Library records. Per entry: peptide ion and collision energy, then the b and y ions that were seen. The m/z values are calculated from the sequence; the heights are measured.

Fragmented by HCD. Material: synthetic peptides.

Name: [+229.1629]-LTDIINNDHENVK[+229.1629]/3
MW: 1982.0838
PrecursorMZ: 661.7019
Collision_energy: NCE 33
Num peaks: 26
343.2543 19 b_1
376.2757 76 y_1
428.2479 60 y_5 2+
444.3019 6 b_2
475.3441 39 y_2
485.7614 14 y_6 2+
542.7828 8 y_7 2+
559.3289 86 b_3
589.3871 100 y_3
599.8043 17 y_8 2+
633.3380 38 b_9 2+
672.4130 77 b_4
697.8593 48 b_10 2+
712.8884 15 y_10 2+
718.4297 99 y_4
754.8807 27 b_11 2+
785.4970 48 b_5
804.4150 14 b_12 2+
820.9257 9 y_12 2+
855.4886 24 y_5
899.5400 20 b_6
970.5155 8 y_6
1013.5829 10 b_7
1084.5585 6 y_7
1128.6099 62 b_8
1198.6014 5 y_8

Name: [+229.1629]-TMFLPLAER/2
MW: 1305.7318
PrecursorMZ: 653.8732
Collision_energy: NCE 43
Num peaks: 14
175.1190 100 y_1
304.1616 6 y_2
331.2179 37 b_1
375.1987 7 y_3
462.2584 47 b_2
488.2827 3 y_4
585.3355 28 y_5
609.3268 87 b_3
698.4196 8 y_6
722.4108 69 b_4
819.4636 4 b_5
845.4880 10 y_7
932.5477 6 b_6
976.5284 10 y_8

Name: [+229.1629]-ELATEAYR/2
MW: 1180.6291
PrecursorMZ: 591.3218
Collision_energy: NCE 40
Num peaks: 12
175.1190 100 y_1
338.1823 11 y_2
359.2128 62 b_1
409.2194 54 y_3
472.2969 46 b_2
543.3340 48 b_3
644.3817 37 b_4
710.3468 28 y_6
773.4243 86 b_5
823.4308 40 y_7
844.4614 49 b_6
1007.5247 17 b_7

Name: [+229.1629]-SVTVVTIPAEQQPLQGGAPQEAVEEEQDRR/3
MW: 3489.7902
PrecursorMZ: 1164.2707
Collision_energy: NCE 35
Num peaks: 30
175.1190 50 y_1
317.2022 50 b_1
331.2201 100 y_2
416.2707 43 b_2
517.3184 57 b_3
566.2731 29 y_9 2+
574.3056 7 y_4
616.3867 71 b_4
703.3482 14 y_5
715.4551 79 b_5
743.3500 29 y_12 2+
778.8686 7 y_13 2+
807.3793 7 y_14 2+
816.5028 100 b_6
832.3907 14 y_6
835.8901 14 y_15 2+
929.5869 93 b_7
1004.9878 36 y_18 2+
1060.5018 14 y_8
1131.5389 7 y_9
1133.0464 21 y_20 2+
1226.7194 14 b_10
1281.6125 50 y_23 2+
1338.1547 7 y_24 2+
1388.6785 21 y_25 2+
1438.2126 21 y_26 2+
1482.8365 14 b_12
1487.7468 7 y_27 2+
1538.2708 14 y_28 2+
1587.8049 7 y_29 2+

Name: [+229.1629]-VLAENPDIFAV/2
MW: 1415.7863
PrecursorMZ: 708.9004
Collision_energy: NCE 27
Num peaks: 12
118.0863 3 y_1
189.1234 11 y_2
329.2386 3 b_1
336.1918 16 y_3
442.3227 3 b_2
513.3598 5 b_3
642.4024 17 b_4
661.3555 4 y_6
756.4453 84 b_5
968.5250 100 b_7
1081.6091 67 b_8
1228.6775 7 b_9

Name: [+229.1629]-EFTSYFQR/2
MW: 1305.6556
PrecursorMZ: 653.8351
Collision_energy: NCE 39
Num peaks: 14
175.1190 100 y_1
303.1775 11 y_2
359.2128 54 b_1
450.2459 7 y_3
506.2812 18 b_2
607.3289 19 b_3
613.3093 6 y_4
694.3609 48 b_4
700.3413 8 y_5
801.3890 9 y_6
857.4243 32 b_5
948.4574 21 y_7
1004.4927 12 b_6
1132.5513 8 b_7

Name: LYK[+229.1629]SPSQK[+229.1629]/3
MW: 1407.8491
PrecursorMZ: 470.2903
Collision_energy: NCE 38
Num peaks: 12
277.1547 18 b_2
317.7099 15 b_3 2+
344.7132 31 y_4 2+
376.2757 100 y_1
504.3343 45 y_2
566.8582 55 y_6 2+
591.3663 98 y_3
634.4125 33 b_3
648.3898 31 y_7 2+
688.4191 75 y_4
721.4446 27 b_4
775.4511 19 y_5

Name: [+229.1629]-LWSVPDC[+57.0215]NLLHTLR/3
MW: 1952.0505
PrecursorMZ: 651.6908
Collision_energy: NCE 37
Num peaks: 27
175.1190 22 y_1
263.6584 14 y_4 2+
288.2030 8 y_2
320.2005 4 y_5 2+
343.2543 26 b_1
376.7425 1 y_6 2+
389.2507 24 y_3
433.7640 1 y_7 2+
513.7793 5 y_8 2+
526.3096 59 y_4
529.3336 24 b_2
571.2928 3 y_9 2+
616.3656 100 b_3
619.8192 14 y_10 2+
639.3937 49 y_5
715.4340 81 b_4
752.4777 18 y_6
812.4868 1 b_5
866.5207 16 y_7
927.5137 15 b_6
1026.5513 16 y_8
1087.5444 5 b_7
1141.5782 15 y_9
1201.5873 9 b_8
1238.6310 28 y_10
1314.6714 2 b_9
1427.7555 2 b_10

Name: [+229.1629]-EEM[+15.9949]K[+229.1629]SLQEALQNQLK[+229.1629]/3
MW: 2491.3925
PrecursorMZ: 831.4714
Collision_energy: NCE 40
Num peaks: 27
359.2128 29 b_1
376.2757 100 y_1
488.2554 27 b_2
489.3598 57 y_2
496.7780 2 b_4 2+
540.2940 6 b_5 2+
596.8361 5 b_6 2+
617.4184 30 y_3
635.2908 1 b_3
650.8748 2 y_9 2+
660.8653 10 b_7 2+
725.3866 22 b_8 2+
731.4613 52 y_4
760.9052 16 b_9 2+
817.4472 6 b_10 2+
859.5199 31 y_5
881.4765 3 b_11 2+
929.5618 8 y_12 2+
972.6039 21 y_6
992.5487 2 b_4
1043.6411 17 y_7
1079.5807 2 b_5
1172.6836 10 y_8
1192.6648 1 b_6
1300.7422 10 y_9
1449.7660 1 b_8
1500.8583 4 y_11

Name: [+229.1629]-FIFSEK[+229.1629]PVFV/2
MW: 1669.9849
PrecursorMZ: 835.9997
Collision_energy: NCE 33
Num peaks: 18
265.1547 9 y_2
364.2231 1 y_3
377.2386 61 b_1
461.2758 14 y_4
490.3227 50 b_2
605.8654 96 b_6 2+
637.3911 22 b_3
654.3918 16 b_7 2+
703.9260 100 b_8 2+
724.4232 10 b_4
777.4603 80 b_9 2+
818.5338 25 y_5
853.4657 23 b_5
947.5764 6 y_6
1034.6084 17 y_7
1181.6768 28 y_8
1210.7236 10 b_6
1294.7609 17 y_9

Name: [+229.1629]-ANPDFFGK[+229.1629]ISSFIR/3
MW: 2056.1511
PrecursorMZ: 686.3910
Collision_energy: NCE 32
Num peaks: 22
175.1190 32 y_1
301.2073 16 b_1
415.2502 21 b_2
522.3035 2 y_4
568.8531 5 y_8 2+
609.3355 5 y_5
627.3300 60 b_4
642.3873 5 y_9 2+
668.3767 18 b_8 2+
715.9215 100 y_10 2+
722.4196 5 y_6
724.9188 12 b_9 2+
768.4348 7 b_10 2+
773.4350 2 y_11 2+
774.3984 9 b_5
811.9507 12 b_11 2+
821.9614 32 y_12 2+
878.9828 21 y_13 2+
885.4850 26 b_12 2+
921.4668 4 b_6
942.0270 28 b_13 2+
1136.6989 4 y_8